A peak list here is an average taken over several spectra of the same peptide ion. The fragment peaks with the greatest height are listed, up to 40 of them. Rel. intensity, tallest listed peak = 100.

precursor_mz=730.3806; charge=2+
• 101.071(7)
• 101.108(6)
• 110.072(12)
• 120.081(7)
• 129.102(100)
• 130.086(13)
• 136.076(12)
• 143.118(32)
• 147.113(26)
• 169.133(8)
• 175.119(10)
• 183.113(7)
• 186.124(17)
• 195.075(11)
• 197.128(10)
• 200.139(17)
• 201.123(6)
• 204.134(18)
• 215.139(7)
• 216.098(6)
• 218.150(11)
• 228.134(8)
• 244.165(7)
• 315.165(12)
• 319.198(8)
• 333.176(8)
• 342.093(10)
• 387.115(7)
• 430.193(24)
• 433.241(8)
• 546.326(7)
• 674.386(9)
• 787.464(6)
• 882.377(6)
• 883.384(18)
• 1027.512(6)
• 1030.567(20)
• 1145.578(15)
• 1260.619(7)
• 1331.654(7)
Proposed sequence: KADN[Deamidated]GWLQLNTAK (0.99)
Modifications: deamidation on N4
Monoisotopic mass: 1458.7467 Da
Bond coverage: 11 of 12
Protein: 5-hydroxyisourate hydrolase (hiuH, P76341)
Protein positions: 52-64
Protein's organism: Escherichia coli
Residues the ladder does not order: G5-W6
Matched peaks:
y1	147.113
y2	218.150
y3	319.198
y4	433.241
y5	546.326
y6	674.386
y7	787.464
y9	1030.567
y11	1260.619
y12	1331.654
b2	200.139
b3	315.165
b4	430.193
b9	1027.512
y1-H2O	129.102
y1-NH3	130.086
y2-NH3	201.123
b2-NH3	183.113
a1	101.108
int. NT	216.098
int. LN	228.134
Q immonium	101.071

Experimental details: Sampled organism(s): Escherichia coli. Fragment ions were generated by HCD.